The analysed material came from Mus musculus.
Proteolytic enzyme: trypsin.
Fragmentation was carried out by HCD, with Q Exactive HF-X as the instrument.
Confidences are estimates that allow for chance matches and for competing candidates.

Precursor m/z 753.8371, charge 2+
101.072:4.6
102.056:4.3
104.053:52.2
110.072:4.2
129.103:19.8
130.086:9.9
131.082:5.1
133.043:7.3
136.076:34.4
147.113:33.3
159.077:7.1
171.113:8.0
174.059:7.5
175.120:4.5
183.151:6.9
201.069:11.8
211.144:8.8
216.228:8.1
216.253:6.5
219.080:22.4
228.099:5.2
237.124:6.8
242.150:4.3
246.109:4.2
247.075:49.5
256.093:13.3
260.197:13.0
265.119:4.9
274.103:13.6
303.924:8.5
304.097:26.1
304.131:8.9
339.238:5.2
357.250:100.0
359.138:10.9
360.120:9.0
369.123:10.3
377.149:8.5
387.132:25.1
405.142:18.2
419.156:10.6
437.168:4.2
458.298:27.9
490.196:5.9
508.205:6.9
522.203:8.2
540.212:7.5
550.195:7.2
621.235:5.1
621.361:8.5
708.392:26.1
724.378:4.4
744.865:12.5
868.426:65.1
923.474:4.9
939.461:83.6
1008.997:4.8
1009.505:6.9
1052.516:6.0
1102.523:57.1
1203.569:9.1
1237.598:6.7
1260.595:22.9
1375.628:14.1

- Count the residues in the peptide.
  Peptide length = 13 residues.

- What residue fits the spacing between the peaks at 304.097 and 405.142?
  The match is threonine (T): gap 101.045, residue mass 101.048.

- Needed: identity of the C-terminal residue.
  Lysine, i.e. K.

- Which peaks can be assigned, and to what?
  147.113 y1
260.197 y2
357.250 y3
458.298 y4
621.361 y5
708.392 y6
868.426 y7
939.461 y8
1102.523 y9
1203.569 y10
1260.595 y11
1375.628 y12
247.075 b2
304.097 b3
405.142 b4
129.103 y1-H2O
130.086 y1-NH3
339.238 y3-H2O
387.132 b4-H2O
550.195 b5-H2O
621.235 b6-H2O
219.080 a2
377.149 a4
131.082 int GT-CO
159.077 int GT
183.151 int PL-CO
211.144 int PL
237.124 int TY-CO
256.093 int DGT-H2O
265.119 int TY
274.103 int DGT
437.168 int DGTY
104.053 imm M
133.043 imm C(cam)
136.076 imm Y

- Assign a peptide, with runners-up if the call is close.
  MDGTYAC[+57.0215]SYTPLK (0.99)

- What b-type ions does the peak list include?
  b2, b3 and b4.

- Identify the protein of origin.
  Filamin-B (Flnb, Q80X90), residues 700 to 712.